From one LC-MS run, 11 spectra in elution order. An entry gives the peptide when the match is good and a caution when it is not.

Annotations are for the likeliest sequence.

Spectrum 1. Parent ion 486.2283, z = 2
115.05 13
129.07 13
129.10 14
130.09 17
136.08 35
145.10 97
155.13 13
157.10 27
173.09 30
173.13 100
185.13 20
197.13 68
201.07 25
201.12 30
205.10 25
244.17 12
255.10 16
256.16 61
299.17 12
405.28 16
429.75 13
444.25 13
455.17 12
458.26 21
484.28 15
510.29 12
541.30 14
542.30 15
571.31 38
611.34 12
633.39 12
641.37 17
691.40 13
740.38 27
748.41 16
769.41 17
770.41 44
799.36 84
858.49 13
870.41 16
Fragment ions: a2 145.10, b2 173.09, y1 185.13, y2 256.16, y4 484.28, y5 571.31, y6 799.36, y7 870.41
First choice: TAC[+125.0477]SLDAR[+10.0083] [fairly confident, 90%]

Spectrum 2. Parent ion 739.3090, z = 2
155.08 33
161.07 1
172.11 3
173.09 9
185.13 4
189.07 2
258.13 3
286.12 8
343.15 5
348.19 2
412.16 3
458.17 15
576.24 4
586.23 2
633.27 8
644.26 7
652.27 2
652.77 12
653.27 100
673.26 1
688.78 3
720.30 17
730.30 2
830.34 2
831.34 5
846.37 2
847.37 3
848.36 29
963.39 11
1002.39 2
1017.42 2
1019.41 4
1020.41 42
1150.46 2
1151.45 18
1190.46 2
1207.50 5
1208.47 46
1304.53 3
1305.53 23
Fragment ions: b2-H2O 155.08, internal GM-CO 161.07, b2 173.09, y1 185.13, internal GM 189.07, internal PGM 286.12, internal PGMG 343.15, y2 348.19, internal PGMGD 458.17, internal PGMGDQ 586.23, y4 633.27, y11-H2O 2+ 644.26, y11 2+ 653.27, y12 2+ 688.78, y5 720.30, precursor-H2O 2+ 730.30, y6-H2O 830.34, y6-NH3 831.34, y6 848.36, y7 963.39, y8-H2O 1002.39, y8 1020.41, y9 1151.45, y10-H2O 1190.46, y10 1208.47, y11 1305.53
First choice: TAPGMGDQSGC[+125.0477]YR[+10.0083] [fairly confident, 90%]

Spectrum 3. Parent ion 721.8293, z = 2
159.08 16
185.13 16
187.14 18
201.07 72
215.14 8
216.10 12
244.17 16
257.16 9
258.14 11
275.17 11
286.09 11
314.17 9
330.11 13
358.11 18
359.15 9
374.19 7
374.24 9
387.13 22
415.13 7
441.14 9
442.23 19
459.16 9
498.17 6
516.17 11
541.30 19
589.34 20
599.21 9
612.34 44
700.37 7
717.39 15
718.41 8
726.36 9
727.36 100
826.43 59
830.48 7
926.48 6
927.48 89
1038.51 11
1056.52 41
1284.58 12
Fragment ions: b2 159.08, y1 185.13, internal GC[+125.0477] 286.09, y2 314.17, internal C[+125.0477]E-CO 330.11, internal C[+125.0477]E 358.11, b3 387.13, internal GC[+125.0477]E 415.13, y3 442.23, internal C[+125.0477]ET 459.16, b4-H2O 498.17, b4 516.17, y4 541.30, b5-H2O 599.21, y5 612.34, y6 727.36, y7 826.43, y8 927.48, y9-H2O 1038.51, y9 1056.52, y10 1284.58
First choice: TGC[+125.0477]ETVDAVQER[+10.0083] [fairly confident, 90%]

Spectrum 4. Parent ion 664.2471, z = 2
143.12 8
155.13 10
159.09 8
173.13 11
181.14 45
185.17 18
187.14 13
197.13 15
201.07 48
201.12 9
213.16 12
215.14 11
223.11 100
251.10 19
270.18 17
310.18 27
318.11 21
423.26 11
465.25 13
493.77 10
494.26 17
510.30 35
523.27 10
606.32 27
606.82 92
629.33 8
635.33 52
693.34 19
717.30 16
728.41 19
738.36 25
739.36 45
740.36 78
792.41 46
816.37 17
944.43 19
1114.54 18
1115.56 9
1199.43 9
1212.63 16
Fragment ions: y2 318.11, y8 1199.43
First choice: GASDK[+8.0142]C[+125.0477]SC[+125.0477]C[+125.0477]A [tentative, 50%]

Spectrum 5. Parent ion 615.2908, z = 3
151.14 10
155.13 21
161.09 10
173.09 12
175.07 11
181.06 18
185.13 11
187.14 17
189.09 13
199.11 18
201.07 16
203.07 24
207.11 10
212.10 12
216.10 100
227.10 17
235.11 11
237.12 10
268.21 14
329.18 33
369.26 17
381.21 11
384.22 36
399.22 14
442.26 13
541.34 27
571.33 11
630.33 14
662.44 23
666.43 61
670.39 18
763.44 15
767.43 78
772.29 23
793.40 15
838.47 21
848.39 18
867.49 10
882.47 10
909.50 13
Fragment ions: a2 161.09, y1 185.13, b2 189.09, y3 329.18, y7 2+ 384.22, y4 442.26, y5 541.34, y6 670.39, y7 767.43, b7 772.29, y8 838.47, y9 909.50
First choice: TSC[+125.0477]GSPNYAAPEVISGR[+10.0083] [fairly confident, 90%]

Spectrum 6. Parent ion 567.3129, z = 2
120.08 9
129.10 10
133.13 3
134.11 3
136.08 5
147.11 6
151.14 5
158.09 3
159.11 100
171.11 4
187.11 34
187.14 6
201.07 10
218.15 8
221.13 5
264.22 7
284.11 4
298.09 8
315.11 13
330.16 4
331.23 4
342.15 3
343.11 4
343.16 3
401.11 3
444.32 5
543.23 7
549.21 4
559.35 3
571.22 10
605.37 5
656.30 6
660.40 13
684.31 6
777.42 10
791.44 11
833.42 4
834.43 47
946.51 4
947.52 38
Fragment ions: y1-H2O 133.13, y1-NH3 134.11, y1 151.14, a2 159.11, internal LG 171.11, b2 187.11, y2 264.22, internal C[+125.0477]L 342.15, internal LGGD 343.16, internal GDC[+125.0477] 401.11, y4 605.37, y6 777.42, y7 834.43, y8 947.52
First choice: SVLGGDC[+125.0477]LLK[+4.0251] [fairly confident, 90%]

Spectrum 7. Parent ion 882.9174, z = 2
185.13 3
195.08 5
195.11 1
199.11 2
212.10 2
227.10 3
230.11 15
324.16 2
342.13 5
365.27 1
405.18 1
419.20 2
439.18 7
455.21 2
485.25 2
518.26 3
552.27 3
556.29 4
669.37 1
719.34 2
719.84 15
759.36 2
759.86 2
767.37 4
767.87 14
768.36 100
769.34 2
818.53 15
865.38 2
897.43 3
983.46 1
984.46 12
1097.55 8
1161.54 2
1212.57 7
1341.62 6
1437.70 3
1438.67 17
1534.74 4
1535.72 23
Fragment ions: y1 185.13, internal PP 195.11, internal PE-CO 199.11, b2-H2O 212.10, internal PE 227.10, b2 230.11, internal PPE 324.16, internal PED 342.13, internal PPED 439.18, internal PEDI 455.21, y3 485.25, internal PPEDI 552.27, y4 556.29, y5 669.37, y11 2+ 719.84, y12-H2O 2+ 759.36, y12-NH3 2+ 759.86, y12 2+ 768.36, y6 897.43, y7 984.46, y8 1097.55, y9 1212.57, y10 1341.62, y11 1438.67, y12 1535.72
First choice: TQPPEDISC[+125.0477]IAWNR[+10.0083] [fairly confident, 90%]

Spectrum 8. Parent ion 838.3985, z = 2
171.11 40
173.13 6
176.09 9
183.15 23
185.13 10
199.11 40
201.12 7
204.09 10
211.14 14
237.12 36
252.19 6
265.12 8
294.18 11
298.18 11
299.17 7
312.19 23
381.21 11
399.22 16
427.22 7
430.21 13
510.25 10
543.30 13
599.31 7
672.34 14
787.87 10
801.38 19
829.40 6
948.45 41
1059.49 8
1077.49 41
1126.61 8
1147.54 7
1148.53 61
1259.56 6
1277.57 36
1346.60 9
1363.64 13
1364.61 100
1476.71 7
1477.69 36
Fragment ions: a2 171.11, internal LS-CO 173.13, internal PL-CO 183.15, y1 185.13, b2 199.11, internal LS 201.12, internal PL 211.14, b3-H2O 294.18, internal PLS 298.18, y2 299.17, b3 312.19, b4-H2O 381.21, b4 399.22, internal PLSE 427.22, y3 430.21, b5-H2O 510.25, y4 543.30, b6 599.31, y5 672.34, y13 2+ 787.87, y6 801.38, precursor-H2O 2+ 829.40, y7 948.45, y8-H2O 1059.49, y8 1077.49, y9 1148.53, y10-H2O 1259.56, y10 1277.57, y11-H2O 1346.60, y11 1364.61, y12 1477.69
First choice: TPLSEAEFEEIMNR[Label:13C(6)15N(4)] [confident, 99%]
Chemical formula: C65[13C]6H112N14[15N]4O26S
Theoretical neutral mass: 1674.7799 Da
Precursor mass error: +1.5 ppm
Explained intensity: 86%

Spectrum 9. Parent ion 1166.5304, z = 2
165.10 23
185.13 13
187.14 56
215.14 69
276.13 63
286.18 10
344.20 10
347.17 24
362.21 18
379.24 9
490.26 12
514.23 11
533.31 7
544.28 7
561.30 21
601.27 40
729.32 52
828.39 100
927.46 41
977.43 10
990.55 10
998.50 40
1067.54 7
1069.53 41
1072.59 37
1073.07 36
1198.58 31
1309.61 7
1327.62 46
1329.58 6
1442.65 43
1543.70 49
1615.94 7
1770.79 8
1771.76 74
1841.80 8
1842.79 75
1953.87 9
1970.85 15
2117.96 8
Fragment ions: y1 185.13, a2 187.14, b2 215.14, internal FQ 276.13, y2 286.18, b3-H2O 344.20, internal FQA 347.17, b3 362.21, b4 490.26, y3 514.23, a5 533.31, b5-NH3 544.28, b5 561.30, y4 601.27, y5 729.32, y6 828.39, y7 927.46, y8 998.50, y9 1069.53, y10 1198.58, y11-H2O 1309.61, y11 1327.62, y12 1442.65, y13 1543.70, y14 1771.76, y15 1842.79, y16 1970.85
First choice: TLFQAC[+125.0477]TDEEAAVVQSC[+125.0477]TR[+10.0083] [fairly confident, 90%]

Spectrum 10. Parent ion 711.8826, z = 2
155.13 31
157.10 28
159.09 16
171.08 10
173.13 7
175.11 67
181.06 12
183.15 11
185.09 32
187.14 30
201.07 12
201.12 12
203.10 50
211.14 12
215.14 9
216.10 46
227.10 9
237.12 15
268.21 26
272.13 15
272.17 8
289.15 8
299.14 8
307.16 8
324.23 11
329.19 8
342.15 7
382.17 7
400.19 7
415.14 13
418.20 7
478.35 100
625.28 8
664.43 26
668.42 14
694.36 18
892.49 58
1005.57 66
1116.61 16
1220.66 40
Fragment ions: y1 155.13, imm. W 159.09, a2 175.11, internal PL-CO 183.15, b2-H2O 185.09, b2 203.10, internal PL 211.14, internal SQ 216.10, y2 268.21, b3-H2O 272.13, internal PLL 324.23, internal LC[+125.0477] 342.15, b4-H2O 400.19, internal C[+125.0477]W 415.14, b4 418.20, y4 478.35, internal LC[+125.0477]WP 625.28, y5 664.43, y6 892.49, y7 1005.57, y8-NH3 1116.61, y9 1220.66
First choice: TTSQLC[+125.0477]WPLLK[+8.0142] [fairly confident, 90%]

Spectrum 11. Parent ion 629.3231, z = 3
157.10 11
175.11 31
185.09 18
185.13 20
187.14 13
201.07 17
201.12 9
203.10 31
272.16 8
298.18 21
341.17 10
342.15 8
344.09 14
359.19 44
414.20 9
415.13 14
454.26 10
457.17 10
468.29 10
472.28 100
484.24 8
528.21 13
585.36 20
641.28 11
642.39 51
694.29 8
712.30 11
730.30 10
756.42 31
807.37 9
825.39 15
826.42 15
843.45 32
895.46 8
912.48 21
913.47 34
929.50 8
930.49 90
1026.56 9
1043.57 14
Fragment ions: a2 175.11, b2-H2O 185.09, y1 185.13, internal IS 201.12, b2 203.10, y2 272.16, b3-H2O 298.18, internal C[+125.0477]L 342.15, internal DC[+125.0477] 344.09, y3 359.19, internal ADC[+125.0477] 415.13, internal DC[+125.0477]L 457.17, y4 472.28, b5-H2O 484.24, internal LADC[+125.0477] 528.21, y5 585.36, y6 642.39, b6-H2O 712.30, b6 730.30, y7 756.42, b7-H2O 825.39, y8-NH3 826.42, y8 843.45, y9-H2O 912.48, y9-NH3 913.47, y9 930.49, y10-NH3 1026.56, y10 1043.57
First choice: TTLADC[+125.0477]LISSNGIISSR[+10.0083] [fairly confident, 90%]

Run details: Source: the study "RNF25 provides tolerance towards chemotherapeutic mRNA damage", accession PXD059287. The sample originates from Homo sapiens. Recorded for this sample: strain: HAP1; material: cells; dose: 5 µM; time: 4 hours; extract: diGly (ubiquitin remnant) peptide enrichment. The proteins underwent trypsin digestion. Fragmentation was carried out by HCD, with Q Exactive Plus as the instrument.